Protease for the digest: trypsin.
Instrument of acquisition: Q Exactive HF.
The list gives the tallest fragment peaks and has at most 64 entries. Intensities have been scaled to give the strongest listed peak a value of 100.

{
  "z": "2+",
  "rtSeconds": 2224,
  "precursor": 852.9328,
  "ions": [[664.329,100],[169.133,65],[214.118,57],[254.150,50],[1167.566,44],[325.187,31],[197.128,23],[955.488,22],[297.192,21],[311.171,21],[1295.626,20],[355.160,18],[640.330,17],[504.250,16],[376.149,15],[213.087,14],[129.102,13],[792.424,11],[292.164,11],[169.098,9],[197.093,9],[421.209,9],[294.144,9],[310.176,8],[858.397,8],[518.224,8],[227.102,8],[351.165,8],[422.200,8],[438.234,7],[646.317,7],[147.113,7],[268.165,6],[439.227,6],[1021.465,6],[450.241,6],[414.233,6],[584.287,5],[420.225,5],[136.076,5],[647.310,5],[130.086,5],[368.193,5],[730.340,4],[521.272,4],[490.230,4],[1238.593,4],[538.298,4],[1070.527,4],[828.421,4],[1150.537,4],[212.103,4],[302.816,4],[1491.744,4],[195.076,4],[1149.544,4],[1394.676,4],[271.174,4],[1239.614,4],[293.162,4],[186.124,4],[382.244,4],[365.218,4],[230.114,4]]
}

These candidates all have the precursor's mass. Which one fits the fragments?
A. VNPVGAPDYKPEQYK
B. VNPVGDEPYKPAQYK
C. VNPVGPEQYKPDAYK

(A)
Matched b and y ions by option: 15 for A, 9 for B and 8 for C.

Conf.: very high
What each peak is: y5 664.329, int. PV-CO 169.133, b2 214.118, int. PVG 254.150, y9 1167.566, int. PVGA 325.187, int. PV 197.128, y7 955.488, b3 311.171, y11 1295.626, int. PEQ 355.160, int. PDY 376.149, int. PD 213.087, y1-H2O 129.102, y6 792.424, y2-H2O 292.164, int. AP 169.098, b2-NH3 197.093, y3-NH3 421.209, b3-NH3 294.144, y2 310.176, int. PEQY 518.224, int. PE 227.102, y3 438.234, y5-H2O 646.317, y1 147.113, y9 2+ 584.287, y3-H2O 420.225, imm. Y 136.076, y1-NH3 130.086, int. NPVG 368.193, int. PDYKPE 730.340, b10 2+ 521.272, y10 1238.593, b6 538.298, y9-NH3 1150.537, int. NP 212.103, y13 1491.744, b3-H2O 293.162, a2 186.124